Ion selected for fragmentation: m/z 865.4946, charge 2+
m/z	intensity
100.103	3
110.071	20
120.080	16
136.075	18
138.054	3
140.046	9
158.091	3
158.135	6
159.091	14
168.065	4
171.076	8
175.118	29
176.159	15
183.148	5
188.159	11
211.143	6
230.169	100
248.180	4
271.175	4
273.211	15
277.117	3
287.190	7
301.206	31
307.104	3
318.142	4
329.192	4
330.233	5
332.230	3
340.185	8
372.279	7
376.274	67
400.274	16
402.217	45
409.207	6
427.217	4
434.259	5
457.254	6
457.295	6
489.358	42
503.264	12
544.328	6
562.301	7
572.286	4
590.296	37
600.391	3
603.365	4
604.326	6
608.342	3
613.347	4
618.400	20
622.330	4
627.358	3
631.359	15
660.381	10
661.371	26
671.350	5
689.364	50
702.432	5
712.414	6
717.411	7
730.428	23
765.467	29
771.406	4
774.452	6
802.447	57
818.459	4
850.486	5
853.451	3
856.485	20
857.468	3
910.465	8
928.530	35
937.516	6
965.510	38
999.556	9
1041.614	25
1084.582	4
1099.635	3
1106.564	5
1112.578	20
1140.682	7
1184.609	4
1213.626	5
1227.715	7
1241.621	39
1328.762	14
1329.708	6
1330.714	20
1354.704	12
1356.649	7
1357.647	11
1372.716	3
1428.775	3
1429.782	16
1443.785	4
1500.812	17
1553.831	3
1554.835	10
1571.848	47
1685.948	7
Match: (+229.16)-GDTSVLYFEIK(+229.16) (prob. 99%)
Molecular formula: C75[13C]8H130N14[15N]2O23
Cleavages seen: 10 of 10
Organism: Nematostella vectensis
Observed mass: 1728.975 Da
Labelled peaks:
* 120.080 = F immonium
* 136.075 = Y immonium
* 230.169 = tag ion
* 277.117 = int. FE
* 287.190 = b1
* 376.274 = y1
* 402.217 = b2
* 489.358 = y2
* 503.264 = b3
* 562.301 = a4
* 572.286 = b4-H2O
* 590.296 = b4
* 600.391 = y3-H2O
* 618.400 = y3
* 661.371 = a5
* 671.350 = b5-H2O
* 689.364 = b5
* 765.467 = y4
* 774.452 = a6
* 802.447 = b6
* 856.485 = precursor-H2O^2
* 928.530 = y5
* 937.516 = a7
* 965.510 = b7
* 1041.614 = y6
* 1084.582 = a8
* 1112.578 = b8
* 1140.682 = y7
* 1213.626 = a9
* 1227.715 = y8
* 1241.621 = b9
* 1328.762 = y9
* 1354.704 = b10
* 1443.785 = y10

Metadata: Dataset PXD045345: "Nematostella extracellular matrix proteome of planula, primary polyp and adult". The origin of the sample is Nematostella vectensis. Recorded for this sample: material: decellularized mesoglea (extracellular matrix). Digestion was done with trypsin. MS/MS acquired on Q Exactive.